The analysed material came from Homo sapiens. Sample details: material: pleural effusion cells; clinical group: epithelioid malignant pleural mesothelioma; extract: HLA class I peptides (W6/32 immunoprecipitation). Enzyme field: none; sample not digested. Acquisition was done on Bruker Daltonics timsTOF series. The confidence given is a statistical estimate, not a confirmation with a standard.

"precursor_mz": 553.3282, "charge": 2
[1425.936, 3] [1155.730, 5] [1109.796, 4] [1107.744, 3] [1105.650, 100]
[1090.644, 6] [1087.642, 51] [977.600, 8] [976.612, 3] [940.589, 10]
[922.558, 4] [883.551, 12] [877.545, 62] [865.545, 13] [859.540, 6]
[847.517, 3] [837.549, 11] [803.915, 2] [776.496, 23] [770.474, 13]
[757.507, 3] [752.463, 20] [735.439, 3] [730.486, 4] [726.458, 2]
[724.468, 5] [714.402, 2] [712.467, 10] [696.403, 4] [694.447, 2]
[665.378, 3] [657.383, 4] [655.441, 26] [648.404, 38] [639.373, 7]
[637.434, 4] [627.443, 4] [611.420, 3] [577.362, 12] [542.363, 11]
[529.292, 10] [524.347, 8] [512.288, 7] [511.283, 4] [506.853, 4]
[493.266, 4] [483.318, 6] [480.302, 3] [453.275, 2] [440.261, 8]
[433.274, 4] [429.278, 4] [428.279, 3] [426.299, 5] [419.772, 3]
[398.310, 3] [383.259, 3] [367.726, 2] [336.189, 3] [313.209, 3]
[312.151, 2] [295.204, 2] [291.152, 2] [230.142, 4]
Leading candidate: EVTKAKIIGF (75%); else EVTKAKLLGF (20%)
Precursor neutral mass: 1104.642 Da
Labelled peaks (best match):
336.19 → y_3
577.36 → y_5
648.40 → y_6
776.50 → y_7
877.55 → y_8
976.61 → y_9
529.29 → b_5
657.38 → b_6
770.47 → b_7
883.55 → b_8
940.59 → b_9
859.54 → y_8-18
480.30 → y_9-17^2
312.15 → b_3-18
511.28 → b_5-18
639.37 → b_6-18
752.46 → b_7-18
865.55 → b_8-18
433.27 → b_8-18^2
922.56 → b_9-18
1105.65 → parent
426.30 → int AKII
429.28 → int TKAK